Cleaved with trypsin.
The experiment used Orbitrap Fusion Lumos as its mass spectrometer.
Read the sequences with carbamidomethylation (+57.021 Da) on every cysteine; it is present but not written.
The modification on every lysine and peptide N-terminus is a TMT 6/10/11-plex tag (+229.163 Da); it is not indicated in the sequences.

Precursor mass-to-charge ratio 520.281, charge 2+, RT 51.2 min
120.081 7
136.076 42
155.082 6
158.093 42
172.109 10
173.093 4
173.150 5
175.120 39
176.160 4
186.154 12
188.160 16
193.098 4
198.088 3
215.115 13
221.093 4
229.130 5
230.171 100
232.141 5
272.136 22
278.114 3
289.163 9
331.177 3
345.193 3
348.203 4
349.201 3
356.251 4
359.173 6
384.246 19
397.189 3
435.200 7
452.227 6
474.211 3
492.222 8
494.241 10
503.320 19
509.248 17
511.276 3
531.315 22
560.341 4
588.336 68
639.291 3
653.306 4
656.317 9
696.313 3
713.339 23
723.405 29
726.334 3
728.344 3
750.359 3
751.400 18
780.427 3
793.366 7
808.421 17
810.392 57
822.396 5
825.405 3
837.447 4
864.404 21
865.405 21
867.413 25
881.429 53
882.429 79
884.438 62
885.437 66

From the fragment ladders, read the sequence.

Charge 2+ and m/z 520.281 put the neutral mass of the precursor at 1038.547 Da.

From the C-terminus, the y series, with water plus one proton (19.018) as its origin:
y1 175.120: +156.102 = R
y2 232.141: +57.021 = G
y3 289.163: +57.022 = G
y4 452.227: +163.064 = Y
y5 509.248: +57.021 = G
y6 656.317: +147.069 = F
y7 713.339: +57.022 = G
Step from the final y ion to the whole peptide (MH+): 326.22 = P with the terminal +229.16

Beginning at a proton (1.007), read the b ions from the N-terminus:
b2 384.246: +383.239 = a gap (could be G + P, after taking off the terminal +229.16, in either order)
b3 531.315: +147.069 = F
b4 588.336: +57.021 = G
b5 751.400: +163.064 = Y
b6 808.421: +57.021 = G
Delta mass, final b ion to full peptide (MH+ minus water): 213.12 = a gap (could be G + R, or N + V, in either order)

Sequence matched: PGFGYGGR (theoretical mass 1038.545 Da).

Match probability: 99%
Peak identities: 175.12 y1 | 232.14 y2 | 289.16 y3 | 452.23 y4 | 509.25 y5 | 656.32 y6 | 713.34 y7 | 384.25 b2 | 531.32 b3 | 588.34 b4 | 751.40 b5 | 808.42 b6 | 158.09 y1-NH3 | 215.12 y2-NH3 | 272.14 y3-NH3 | 435.20 y4-NH3 | 492.22 y5-NH3 | 639.29 y6-NH3 | 696.31 y7-NH3 | 356.25 a2 | 503.32 a3 | 560.34 a4 | 723.41 a5 | 780.43 a6 | 511.28 precursor-H2O^2 | 278.11 int(GYG) | 120.08 Imm-F | 136.08 Imm-Y | 230.17 intact tag